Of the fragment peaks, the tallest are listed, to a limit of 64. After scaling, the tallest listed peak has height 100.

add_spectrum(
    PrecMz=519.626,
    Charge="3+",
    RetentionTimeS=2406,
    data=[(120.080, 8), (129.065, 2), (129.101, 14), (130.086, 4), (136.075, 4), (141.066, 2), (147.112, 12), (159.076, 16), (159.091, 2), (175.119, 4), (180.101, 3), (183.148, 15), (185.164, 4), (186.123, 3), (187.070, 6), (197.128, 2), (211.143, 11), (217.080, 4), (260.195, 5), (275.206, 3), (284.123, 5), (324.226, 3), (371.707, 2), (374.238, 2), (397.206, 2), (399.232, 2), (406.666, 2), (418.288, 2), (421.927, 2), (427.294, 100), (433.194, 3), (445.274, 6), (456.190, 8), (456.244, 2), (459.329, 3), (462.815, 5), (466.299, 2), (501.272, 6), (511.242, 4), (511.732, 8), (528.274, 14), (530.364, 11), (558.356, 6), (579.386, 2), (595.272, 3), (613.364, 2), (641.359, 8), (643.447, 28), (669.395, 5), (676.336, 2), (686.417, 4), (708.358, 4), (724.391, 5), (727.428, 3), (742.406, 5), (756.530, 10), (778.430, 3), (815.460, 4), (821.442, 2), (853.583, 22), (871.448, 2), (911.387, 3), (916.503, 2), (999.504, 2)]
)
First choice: RIEEITEQIANLK
Est. probability: 99%
Alternatives: -
PTMs: none
Molecular formula: C67H117N19O23
Share of listed intensity explained: 25%
Backbone bonds with an ion: 10 of 12
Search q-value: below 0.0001
From protein: Kinetochore protein Nuf2 homolog (him-10, Q21952)
Location: 367-379
Protein's organism: Caenorhabditis elegans
Explained peaks:
y(1): 147.112
y(2): 260.195
y(3): 374.238
y(4): 445.274
y(5): 558.356
y(6): 686.417
y(7): 815.460
y(8): 916.503
b(3): 399.232
b(4): 528.274
b(5): 641.359
b(6): 742.406
b(6)(2+): 371.707
b(7): 871.448
b(8): 999.504
y(1)-H2O: 129.101
y(1)-NH3: 130.086
y(6)-NH3: 669.395
b(4)-NH3: 511.242
b(6)-H2O: 724.391
a(5): 613.364

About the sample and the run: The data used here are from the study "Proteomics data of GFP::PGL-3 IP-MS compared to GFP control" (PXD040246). The biological material was derived from Caenorhabditis elegans. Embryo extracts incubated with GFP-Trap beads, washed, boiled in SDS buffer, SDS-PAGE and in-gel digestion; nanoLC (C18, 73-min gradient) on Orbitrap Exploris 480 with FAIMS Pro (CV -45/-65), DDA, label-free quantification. The sample: material: embryos; treatment: heat stress (26 °C); extract: GFP-Trap immunoprecipitation. For digestion, trypsin was used. MS/MS on Orbitrap Exploris 480, fragmentation by HCD.